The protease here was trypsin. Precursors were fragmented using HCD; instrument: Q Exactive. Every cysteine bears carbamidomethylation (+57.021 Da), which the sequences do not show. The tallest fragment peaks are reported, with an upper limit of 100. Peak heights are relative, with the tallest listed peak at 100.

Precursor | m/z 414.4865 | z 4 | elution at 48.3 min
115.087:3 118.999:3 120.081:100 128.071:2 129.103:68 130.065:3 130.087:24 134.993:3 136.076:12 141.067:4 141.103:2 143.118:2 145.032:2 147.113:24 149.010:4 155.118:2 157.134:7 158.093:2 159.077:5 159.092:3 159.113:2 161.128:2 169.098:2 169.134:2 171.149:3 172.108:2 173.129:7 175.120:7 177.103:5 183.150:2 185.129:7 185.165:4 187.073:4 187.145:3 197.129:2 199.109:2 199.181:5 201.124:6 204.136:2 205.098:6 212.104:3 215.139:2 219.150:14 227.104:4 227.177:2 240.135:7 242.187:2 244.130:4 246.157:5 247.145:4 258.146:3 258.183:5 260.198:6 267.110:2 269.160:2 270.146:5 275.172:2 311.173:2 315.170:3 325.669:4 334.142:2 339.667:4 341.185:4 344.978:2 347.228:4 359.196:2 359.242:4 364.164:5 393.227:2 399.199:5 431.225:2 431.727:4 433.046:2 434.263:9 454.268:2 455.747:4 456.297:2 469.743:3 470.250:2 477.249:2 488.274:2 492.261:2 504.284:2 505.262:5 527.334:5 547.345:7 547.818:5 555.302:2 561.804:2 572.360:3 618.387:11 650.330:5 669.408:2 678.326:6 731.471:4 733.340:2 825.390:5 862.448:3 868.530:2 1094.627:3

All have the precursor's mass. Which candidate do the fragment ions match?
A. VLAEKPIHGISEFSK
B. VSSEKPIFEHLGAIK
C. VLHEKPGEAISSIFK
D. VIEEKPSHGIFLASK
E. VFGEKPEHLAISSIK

E, VFGEKPEHLAISSIK.

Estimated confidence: very high
Explained peaks: y1 (147.11) | y2 (260.20) | y3 (347.23) | y4 (434.26) | y5 (547.35) | y6 (618.39) | y7 (731.47) | y8 (868.53) | y10 (1094.63) | y10^2+ (547.82) | b2 (247.15) | y1-18 (129.10) | y1-17 (130.09) | y2-18 (242.19) | a2 (219.15) | internal GEK (315.17) | internal FGE (334.14) | internal AISS (359.20) | internal PEH (364.16) | internal PEHL (477.25) | internal KPEH (492.26) | imm. F (120.08)